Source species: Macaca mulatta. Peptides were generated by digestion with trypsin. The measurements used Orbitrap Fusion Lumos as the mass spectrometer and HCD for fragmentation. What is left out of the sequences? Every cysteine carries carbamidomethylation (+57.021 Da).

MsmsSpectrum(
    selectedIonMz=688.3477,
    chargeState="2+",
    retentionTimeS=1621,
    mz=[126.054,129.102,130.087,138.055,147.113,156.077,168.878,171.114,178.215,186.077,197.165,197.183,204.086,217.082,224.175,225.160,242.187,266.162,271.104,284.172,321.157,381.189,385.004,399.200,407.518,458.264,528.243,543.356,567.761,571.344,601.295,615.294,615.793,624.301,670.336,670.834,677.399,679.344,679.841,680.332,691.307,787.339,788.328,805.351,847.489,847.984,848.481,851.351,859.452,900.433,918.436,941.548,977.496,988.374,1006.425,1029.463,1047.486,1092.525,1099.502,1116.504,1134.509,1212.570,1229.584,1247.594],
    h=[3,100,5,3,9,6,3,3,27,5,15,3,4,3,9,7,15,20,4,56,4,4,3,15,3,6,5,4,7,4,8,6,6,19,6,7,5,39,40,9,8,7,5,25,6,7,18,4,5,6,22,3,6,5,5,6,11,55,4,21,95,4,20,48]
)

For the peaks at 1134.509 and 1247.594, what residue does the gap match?
The two peaks differ by 113.085; this matches leucine or isoleucine (L/I), residue mass 113.084.

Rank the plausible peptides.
{"KLSEINYEDHK": "99%"}

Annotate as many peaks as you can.
129.102 (y1-H2O) | 130.087 (y1-NH3) | 147.113 (y1) | 217.082 (internal SE) | 224.175 (b2-H2O) | 225.160 (b2-NH3) | 242.187 (b2) | 266.162 (y2-H2O) | 284.172 (y2) | 381.189 (y3-H2O) | 399.200 (y3) | 458.264 (b4) | 528.243 (y4) | 543.356 (a5) | 567.761 (y9++) | 571.344 (b5) | 615.294 (b10++) | 615.793 (y10-NH3++) | 624.301 (y10++) | 679.344 (prec-H2O++) | 679.841 (prec-NH3++) | 691.307 (y5) | 787.339 (y6-H2O) | 788.328 (y6-NH3) | 805.351 (y6) | 900.433 (y7-H2O) | 918.436 (y7) | 977.496 (b8) | 1029.463 (y8-H2O) | 1047.486 (y8) | 1092.525 (b9) | 1116.504 (y9-H2O) | 1134.509 (y9) | 1229.584 (b10) | 1247.594 (y10)

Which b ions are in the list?
b2, b4, b5, b8, b9 and b10.

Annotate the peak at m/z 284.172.
m/z 284.172 is assigned as y2, that is, the last 2 residues (HK), charge 1+.

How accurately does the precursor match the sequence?
By calculation the m/z is 688.3462, which means an error of +2.1 ppm.